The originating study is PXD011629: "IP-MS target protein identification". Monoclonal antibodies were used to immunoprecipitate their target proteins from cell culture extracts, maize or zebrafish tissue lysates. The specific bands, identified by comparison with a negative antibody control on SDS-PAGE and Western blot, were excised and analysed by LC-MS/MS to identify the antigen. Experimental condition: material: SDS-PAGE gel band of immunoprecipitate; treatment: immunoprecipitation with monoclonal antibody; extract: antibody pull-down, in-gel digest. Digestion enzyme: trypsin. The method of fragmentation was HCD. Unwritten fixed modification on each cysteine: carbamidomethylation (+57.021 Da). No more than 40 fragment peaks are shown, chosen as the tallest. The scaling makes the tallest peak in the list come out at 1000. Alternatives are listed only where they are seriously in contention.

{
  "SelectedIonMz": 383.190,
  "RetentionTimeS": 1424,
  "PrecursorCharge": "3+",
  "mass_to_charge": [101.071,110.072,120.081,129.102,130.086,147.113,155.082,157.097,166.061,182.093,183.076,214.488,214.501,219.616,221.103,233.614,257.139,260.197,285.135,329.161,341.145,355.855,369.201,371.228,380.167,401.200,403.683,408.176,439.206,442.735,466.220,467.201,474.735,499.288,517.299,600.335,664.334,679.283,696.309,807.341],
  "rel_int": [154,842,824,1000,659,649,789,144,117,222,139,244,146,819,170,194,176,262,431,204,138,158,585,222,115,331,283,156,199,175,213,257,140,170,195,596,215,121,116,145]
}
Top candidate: QAFHM(ox)EQLK
Probability: 99%
PTMs: oxidation on M5
Chemical formula: C50H78N14O15S
Share of listed intensity explained: 71%
Cleavages seen: 6 of 8
Measured neutral mass: 1146.548 Da
Explained peaks:
129.102: y1-H2O
110.072: imm H
120.081: imm F
130.086: y1-NH3
147.113: y1
600.335: y5-CH4SO
369.201: y6-CH4SO^2
285.135: FH internal
401.200: y6^2
260.197: y2
467.201: b4-NH3
371.228: y3-NH3
182.093: b2-H2O
664.334: y5
466.220: b4-H2O
329.161: b3-H2O
517.299: y4
233.614: b4-H2O^2
257.139: FH-CO internal
442.735: y7-CH4SO^2
499.288: y4-H2O
101.071: a1
474.735: y7^2
183.076: b2-NH3
696.309: b6-CH4SO